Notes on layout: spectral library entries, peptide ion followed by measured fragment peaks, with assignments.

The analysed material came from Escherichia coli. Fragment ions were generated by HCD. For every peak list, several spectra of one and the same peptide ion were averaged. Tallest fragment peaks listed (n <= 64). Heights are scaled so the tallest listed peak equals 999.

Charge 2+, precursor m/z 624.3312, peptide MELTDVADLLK
120.0808 [901]
129.1023 [374] "y1-H2O"
130.0652 [237]
130.0863 [152] "y1-NH3"
136.0756 [218]
143.1176 [82]
147.1126 [260] "y1"
155.0813 [67]
157.1335 [114]
158.0924 [92]
159.0915 [128]
169.1331 [90]
170.0625 [169]
171.1127 [64]
173.1285 [598]
175.1188 [371]
185.0918 [62]
185.1649 [158]
187.1080 [95]
187.1442 [115]
188.0739 [474]
197.1282 [147]
199.1805 [93]
201.1230 [367]
205.0973 [83]
215.0840 [62]
215.1026 [64]
215.1388 [218]
217.0818 [97]
225.0428 [390]
225.1230 [65]
228.1343 [78]
229.1180 [97]
233.0952 [901] "a2"
233.1643 [424]
239.0949 [456]
260.1966 [139] "y2"
261.0902 [999] "b2"
261.1590 [224]
300.1558 [114] "internal ADL"
316.1509 [66] "internal TDV"
318.1811 [275]
330.1667 [86] "internal LTD"
373.2803 [153] "y3"
374.1738 [96] "b3"
389.2540 [127]
401.1663 [113] "internal DVAD"
401.2868 [161]
458.3094 [274]
488.3086 [147] "y4"
502.2143 [122]
559.3455 [201] "y5"
597.2873 [83]
658.4121 [216] "y6"
720.4049 [169]
730.4450 [162]
773.4403 [243] "y7"
831.4917 [444]
835.4311 [238]
874.4872 [432] "y8"
948.5169 [261]
987.5762 [877] "y9"
1047.5853 [263]
1116.6128 [106] "y10"
Confidence: high, 99%

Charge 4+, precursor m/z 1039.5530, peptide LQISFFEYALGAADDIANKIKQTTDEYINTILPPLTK
311.1739 [107]
330.1839 [221]
355.2371 [391] "b3"
364.1551 [104] "internal EYA"
382.1788 [140] "internal SFF"
409.2471 [147] "internal PPLT"
424.2587 [141] "b4-H2O"
440.1837 [144] "internal FEY"
458.2393 [101]
458.3013 [244] "y4"
459.2309 [101]
493.2103 [132]
537.3452 [255] "y5-H2O"
541.3510 [262]
556.3577 [999]
606.2984 [114]
656.2693 [126]
668.4395 [857] "y6"
672.3947 [108]
727.3112 [236]
745.3233 [243]
781.5268 [317] "y7"
840.3986 [151]
859.4140 [124]
882.5755 [290] "y8"
945.4897 [145]
971.4984 [115]
996.6184 [702] "y9"
1028.5200 [99] "b8"
1061.5183 [105]
1082.5626 [133]
1098.5896 [106]
1100.5743 [135]
1109.7051 [276] "y10"
1191.5692 [107]
1195.6199 [100] "b10-NH3"
1201.6732 [161]
1257.6959 [127]
1258.2222 [138]
1262.6503 [101]
1267.6696 [115] "y34³⁺"
1272.7758 [154] "y11"
1305.6975 [266]
1315.2483 [109] "y23²⁺"
1372.7550 [127] "y24²⁺"
1373.7416 [133]
1401.8217 [177] "y12"
1403.7423 [112]
1408.3065 [212]
1408.7708 [341]
1443.7977 [159] "y26²⁺"
1463.8125 [169] "y27-NH3²⁺"
1472.3057 [623] "y27²⁺"
1516.8477 [147] "y13"
1517.8137 [125]
1520.8213 [123]
1528.8428 [279] "y28²⁺"
1564.3632 [192] "y29²⁺"
1617.8802 [117] "y14"
1645.8882 [134] "y30²⁺"
1710.9119 [109]
1718.9331 [122] "y15"
1847.9995 [141]
2390.2539 [198]
Confidence: high, 99%

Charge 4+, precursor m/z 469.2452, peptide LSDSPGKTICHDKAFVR
90.0950 [413]
91.0547 [35]
92.5651 [32]
93.0451 [52]
110.0715 [999] "imm(H)"
115.0504 [53]
120.0810 [126] "imm(F)"
127.0867 [26] "internal PG-CO"
129.1023 [425]
130.0863 [60]
131.0816 [26]
136.0757 [357]
137.1035 [170]
137.1165 [248]
147.1128 [49]
155.0815 [37] "internal PG"
155.1271 [117]
157.0608 [115]
157.0972 [55] "internal SP-CO"
167.0928 [205]
173.1284 [60] "a2"
175.0714 [121]
175.1189 [143] "y1"
185.0922 [32] "internal SP"
185.1274 [94]
186.1238 [97] "internal GK"
187.1442 [86]
194.1288 [22]
209.1033 [35]
241.0755 [44] "internal CH"
241.1188 [102]
242.1591 [50]
253.0932 [25] "internal HD"
255.1168 [61]
273.1346 [51]
283.1758 [75] "internal PGK"
301.1292 [84]
354.1564 [95] "internal ICH"
356.1026 [26] "internal CHD"
362.1644 [64]
372.1670 [74]
384.2241 [25] "internal PGKT"
400.1619 [51]
421.2561 [60] "y3"
436.7408 [43] "y7²⁺"
454.1879 [39]
486.8779 [24]
488.2448 [57] "y8²⁺"
491.2659 [51] "y13³⁺"
492.2931 [177] "y4"
509.2261 [70]
535.2258 [32]
586.3071 [22] "y10-H2O²⁺"
595.3123 [100] "y10²⁺"
620.3877 [253] "y5"
659.3574 [41] "y11²⁺"
687.8688 [92] "y12²⁺"
735.4150 [148] "y6"
736.4060 [74] "y6 13C"
736.8950 [26]
872.4735 [81] "y7"
975.4818 [137] "y8"
1088.5625 [58] "y9"
1189.6086 [67] "y10"
Confidence: high, 99%

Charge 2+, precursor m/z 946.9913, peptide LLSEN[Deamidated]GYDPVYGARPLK
130.0856 [27] "y1-NH3"
136.0761 [46] "imm(Y)"
147.1130 [96] "y1"
169.1327 [29] "internal PV-CO"
175.1186 [48]
183.1489 [45] "internal PL-CO"
189.0860 [17] "internal SE-CO"
197.1279 [26] "internal PV"
199.0717 [35] "internal SE-H2O"
199.1807 [239] "a2"
201.1234 [44] "internal LS"
211.1438 [62] "internal PL"
217.0825 [76] "internal SE"
217.1343 [189]
226.1550 [120]
227.1759 [153] "b2"
229.1551 [293]
230.1131 [113]
244.1296 [89]
244.1656 [576]
245.1297 [86]
263.1380 [52] "internal VY"
296.1964 [51] "b3-H2O"
312.1536 [40] "internal DPV"
314.2069 [73] "b3"
316.1863 [102]
324.1535 [109]
330.1650 [21] "internal LSE"
332.1070 [40] "internal SEN[Deamidated]"
341.1814 [71]
357.2507 [58] "y3"
360.1898 [223] "internal PVY"
425.2365 [62] "b4-H2O"
442.2266 [44]
451.1460 [117] "internal N[Deamidated]GYD"
459.1547 [259]
488.2877 [419]
500.8004 [98] "y9²⁺"
558.2790 [37] "b5"
641.4106 [181] "y6"
647.2767 [69]
667.2208 [88]
668.3543 [124] "y12²⁺"
718.3285 [24]
725.8708 [145] "y13²⁺"
790.3871 [48] "y14²⁺"
804.4744 [180] "y7"
833.9081 [138] "y15²⁺"
872.5016 [60]
890.4374 [31]
893.3886 [70] "b8"
929.4625 [71]
1000.5934 [999] "y9"
1115.6216 [161] "y10"
1278.6865 [63] "y11"
1335.7035 [199] "y12"
1450.7336 [216] "y13"
1666.8119 [117] "y15"
Confidence: high, 98%

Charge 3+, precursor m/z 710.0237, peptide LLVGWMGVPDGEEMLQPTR
159.0929 [149] "imm(W)"
175.1204 [218] "y1"
183.1143 [57]
185.0935 [89] "internal PD-CO"
187.0723 [54] "internal GE"
199.1821 [205] "a2"
200.1409 [244]
212.1045 [73]
213.0885 [190] "internal PD"
215.1408 [62]
217.1381 [77]
226.1204 [82] "internal QP"
227.1771 [200] "b2"
228.1363 [90]
230.1150 [61]
235.1095 [147]
242.1498 [52] "internal LQ"
244.1321 [181]
263.1041 [64]
270.1105 [113] "internal PDG"
274.1893 [81]
353.1479 [55]
356.1977 [90] "y3-NH3"
371.1583 [77]
373.2227 [999] "y3"
381.1431 [66]
399.1543 [217] "internal PDGE"
483.2716 [103] "y4-H2O"
484.2565 [129] "y4-NH3"
501.2818 [527] "y4"
503.2450 [56]
510.1858 [69]
528.1965 [220] "internal PDGEE"
529.7892 [123]
542.2836 [60]
569.3495 [56] "b5"
610.7970 [148]
614.3675 [587] "y5"
627.7970 [61] "y11-H2O²⁺"
630.3129 [66]
636.8027 [299] "y11²⁺"
644.3275 [96]
655.3685 [70]
659.2353 [66] "internal PDGEEM"
664.3726 [53]
700.3891 [66] "b6"
729.4153 [66] "a7"
743.3982 [102]
745.4095 [416] "y6"
757.4110 [189] "b7"
828.4875 [75] "a8"
830.9393 [74]
838.4673 [56] "b8-H2O"
856.4781 [260] "b8"
874.4515 [342] "y7"
878.5037 [58]
887.4849 [98]
1003.4950 [60] "y8"
1058.5739 [133]
1060.5181 [246] "y9"
1175.5442 [190] "y10"
1254.6023 [82]
1272.5992 [385] "y11"
1383.6691 [68] "b13"
Confidence: high, 99%